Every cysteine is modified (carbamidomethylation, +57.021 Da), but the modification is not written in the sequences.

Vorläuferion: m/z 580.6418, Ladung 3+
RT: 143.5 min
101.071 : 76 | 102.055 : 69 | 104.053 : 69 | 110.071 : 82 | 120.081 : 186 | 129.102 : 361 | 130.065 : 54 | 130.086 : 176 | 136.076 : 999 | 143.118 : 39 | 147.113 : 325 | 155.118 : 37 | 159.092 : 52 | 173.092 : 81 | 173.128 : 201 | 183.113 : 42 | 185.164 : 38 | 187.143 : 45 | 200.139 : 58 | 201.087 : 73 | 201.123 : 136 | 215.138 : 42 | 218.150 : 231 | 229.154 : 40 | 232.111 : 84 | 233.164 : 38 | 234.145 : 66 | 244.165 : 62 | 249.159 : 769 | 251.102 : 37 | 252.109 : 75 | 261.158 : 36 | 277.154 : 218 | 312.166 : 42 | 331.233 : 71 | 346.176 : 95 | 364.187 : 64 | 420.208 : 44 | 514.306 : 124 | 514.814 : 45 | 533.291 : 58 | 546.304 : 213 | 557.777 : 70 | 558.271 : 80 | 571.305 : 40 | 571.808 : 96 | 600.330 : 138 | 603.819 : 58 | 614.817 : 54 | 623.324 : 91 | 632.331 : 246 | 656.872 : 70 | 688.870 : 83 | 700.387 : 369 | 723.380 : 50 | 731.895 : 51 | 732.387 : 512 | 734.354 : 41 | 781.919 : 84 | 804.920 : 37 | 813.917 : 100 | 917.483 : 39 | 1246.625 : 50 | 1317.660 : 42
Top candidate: LYSLGN[+0.9840]GRWM[+15.9949]LTLAK
Est. probability: 98%
Modified residues: deamidation on N6 and oxidation on M10
Elemental formula: C79H126N20O22S
Calculated mass: 1738.9076 Da
Mass error: -2.3 ppm
Backbone bonds with an ion: 9 of 14
Protein match: 2',3'-cyclic-nucleotide 3'-phosphodiesterase (CNP, P09543)
Protein positions: 372-386
Neutral mass: 1738.904 Da
Stretches of unproven order: G7-T12
Peaks accounted for: immonium M at 104.053 | y1-H2O at 129.102 | y1-NH3 at 130.086 | immonium Y at 136.076 | y1 at 147.113 | immonium W at 159.092 | LT-CO internal at 187.143 | y2-H2O at 200.139 | y2-NH3 at 201.123 | LT internal at 215.138 | y2 at 218.150 | a2 at 249.159 | YS internal at 251.102 | b2 at 277.154 | y3 at 331.233 | b3-H2O at 346.176 | b3 at 364.187 | y9-CH4SO++ at 514.306 | y9++ at 546.304 | y11-CH4SO++ at 600.330 | y10++ at 603.819 | y11-H2O++ at 623.324 | y11++ at 632.331 | y12-CH4SO++ at 656.872 | y12++ at 688.870 | y13-CH4SO++ at 700.387 | y13-H2O++ at 723.380 | y13++ at 732.387 | y14-CH4SO++ at 781.919 | y14-H2O++ at 804.920 | y14++ at 813.917 | y11-NH3 at 1246.625

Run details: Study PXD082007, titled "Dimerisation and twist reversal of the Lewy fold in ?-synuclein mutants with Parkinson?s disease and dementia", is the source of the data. Sample: Homo sapiens. Sample details: material: brain; extract: sarkosyl-insoluble fraction; method: label-free LC-MS/MS, Q Exactive Plus. Digested with trypsin. Ions fragmented via HCD.